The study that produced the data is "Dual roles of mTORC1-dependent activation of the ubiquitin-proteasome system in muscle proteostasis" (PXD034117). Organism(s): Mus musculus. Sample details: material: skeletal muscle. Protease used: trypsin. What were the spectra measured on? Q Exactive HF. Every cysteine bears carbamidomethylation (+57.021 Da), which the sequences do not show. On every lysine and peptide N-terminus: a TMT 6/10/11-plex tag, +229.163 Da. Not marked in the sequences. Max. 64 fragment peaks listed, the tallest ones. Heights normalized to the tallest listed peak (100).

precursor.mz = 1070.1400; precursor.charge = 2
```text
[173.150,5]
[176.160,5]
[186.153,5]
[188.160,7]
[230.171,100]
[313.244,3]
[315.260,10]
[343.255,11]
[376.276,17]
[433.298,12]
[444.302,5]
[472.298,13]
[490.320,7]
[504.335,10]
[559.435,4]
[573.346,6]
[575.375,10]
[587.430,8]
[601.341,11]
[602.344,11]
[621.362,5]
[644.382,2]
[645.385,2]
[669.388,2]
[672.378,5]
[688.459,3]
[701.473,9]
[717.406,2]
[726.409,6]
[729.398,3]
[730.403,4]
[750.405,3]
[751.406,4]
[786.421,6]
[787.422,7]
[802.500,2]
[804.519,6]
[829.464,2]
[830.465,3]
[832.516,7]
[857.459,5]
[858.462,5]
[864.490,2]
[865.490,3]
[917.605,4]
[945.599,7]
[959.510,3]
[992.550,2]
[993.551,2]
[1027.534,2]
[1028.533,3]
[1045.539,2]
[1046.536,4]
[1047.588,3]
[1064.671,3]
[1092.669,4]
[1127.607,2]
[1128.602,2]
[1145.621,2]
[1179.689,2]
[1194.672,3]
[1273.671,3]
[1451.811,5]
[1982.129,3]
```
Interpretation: KNMLFSGTNIAAGK (confidence 99%)
Modifications: only the fixed ones
Elemental formula: C87[13C]12H166N21[15N]3O25S
Theoretical neutral mass: 2138.2490 Da
Precursor error: +7.7 ppm
Backbone bonds with an ion: 12 of 13
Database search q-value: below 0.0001
Measured neutral mass: 2138.265 Da
Order taken from the database: G7-T8
Peaks accounted for: 230.171 whole tag, 376.276 y1, 433.298 y2, 504.335 y3, 559.435 a1, 575.375 y4, 587.430 b1, 669.388 b8++, 688.459 y5, 701.473 b2, 717.406 b9-H2O++, 726.409 b9++, 802.500 y6, 804.519 a3, 832.516 b3, 917.605 a4, 945.599 b4, 1064.671 a5, 1092.669 b5, 1179.689 b6, 1194.672 y10, 1451.811 b9